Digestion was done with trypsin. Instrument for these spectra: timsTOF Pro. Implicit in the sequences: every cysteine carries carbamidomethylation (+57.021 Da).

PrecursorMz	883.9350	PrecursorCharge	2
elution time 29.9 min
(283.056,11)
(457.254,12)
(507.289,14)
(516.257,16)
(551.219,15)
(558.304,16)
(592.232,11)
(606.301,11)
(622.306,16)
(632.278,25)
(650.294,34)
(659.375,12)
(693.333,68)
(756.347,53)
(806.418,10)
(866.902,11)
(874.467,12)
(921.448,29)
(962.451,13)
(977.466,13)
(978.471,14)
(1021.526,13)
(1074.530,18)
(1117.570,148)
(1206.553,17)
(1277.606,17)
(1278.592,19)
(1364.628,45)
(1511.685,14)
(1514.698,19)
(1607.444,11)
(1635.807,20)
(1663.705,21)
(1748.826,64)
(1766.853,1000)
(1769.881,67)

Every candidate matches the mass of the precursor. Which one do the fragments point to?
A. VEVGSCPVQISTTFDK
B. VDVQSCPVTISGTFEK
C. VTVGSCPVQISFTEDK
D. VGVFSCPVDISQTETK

Result: D, VGVFSCPVDISQTETK.

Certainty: very strong
Annotation:
| m/z | ion |
|---|---|
| 1766.853 | precursor |
| 1117.570 | y10 |
| 693.333 | y6 |
| 756.347 | y13^2 |
| 1364.628 | y12 |
| 650.294 | b6 |
| 921.448 | y8 |
| 632.278 | b6-18 |
| 1074.530 | b10 |
| 1277.606 | y11 |
| 1511.685 | y13 |
| 606.301 | y5 |
| 806.418 | y7 |